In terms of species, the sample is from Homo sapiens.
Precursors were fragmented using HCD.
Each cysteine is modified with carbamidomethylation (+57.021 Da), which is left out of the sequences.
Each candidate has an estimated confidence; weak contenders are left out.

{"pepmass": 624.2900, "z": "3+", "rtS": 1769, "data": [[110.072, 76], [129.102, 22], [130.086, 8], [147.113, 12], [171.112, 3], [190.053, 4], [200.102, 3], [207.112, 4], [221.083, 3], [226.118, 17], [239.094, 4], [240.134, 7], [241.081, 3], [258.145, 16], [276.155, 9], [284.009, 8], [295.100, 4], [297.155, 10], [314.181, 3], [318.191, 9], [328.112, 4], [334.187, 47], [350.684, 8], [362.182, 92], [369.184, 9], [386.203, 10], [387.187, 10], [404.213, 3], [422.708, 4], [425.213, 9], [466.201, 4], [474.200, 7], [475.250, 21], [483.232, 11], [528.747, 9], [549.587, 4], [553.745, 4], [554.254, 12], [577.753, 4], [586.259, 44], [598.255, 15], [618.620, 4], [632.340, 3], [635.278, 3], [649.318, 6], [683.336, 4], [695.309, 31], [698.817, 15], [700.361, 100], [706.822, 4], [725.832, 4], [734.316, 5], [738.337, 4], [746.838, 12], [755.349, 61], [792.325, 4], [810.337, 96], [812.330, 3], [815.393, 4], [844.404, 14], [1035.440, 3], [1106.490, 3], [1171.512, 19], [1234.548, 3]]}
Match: (pyro)-QLHPDRNPDDPQAQEK (90%)
Modifications: cyclisation to pyroglutamate on the N-terminus; Molecular formula: C78H119N25O29; Precursor mass error: -6.6 ppm; Organism: Homo sapiens; Observed mass: 1869.848 Da; Order not shown by the fragments: Q1-L2, D5-N7, P8-D9, P11-Q12
Labelled peaks: 110.07 is H immonium; 129.10 is y(1)-H2O+; 130.09 is y(1)-NH3+; 147.11 is y(1)+; 200.10 is int QA; 207.11 is b(2)-H2O+; 226.12 is int PQ; 258.15 is y(2)-H2O+; 276.16 is y(2)+; 297.16 is int PQA; 328.11 is int PDD; 334.19 is a(3)+; 350.68 is y(6)++; 362.18 is b(3)+; 386.20 is y(3)-H2O+; 387.19 is y(3)-NH3+; 404.21 is y(3)+; 422.71 is b(7)++; 425.21 is int PQAQ; 475.25 is y(4)+; 483.23 is int PDRN; 528.75 is b(9)++; 549.59 is y(14)+++; 554.25 is int PQAQE; 586.26 is b(10)++; 618.62 is p-NH3+++; 683.34 is y(6)-NH3+; 695.31 is int PDRNPD; 698.82 is b(12)++; 700.36 is y(6)+; 706.82 is y(12)++; 746.84 is y(13)-NH3++; 755.35 is y(13)++; 815.39 is y(7)+; 844.40 is b(7)+; 1171.51 is b(10)+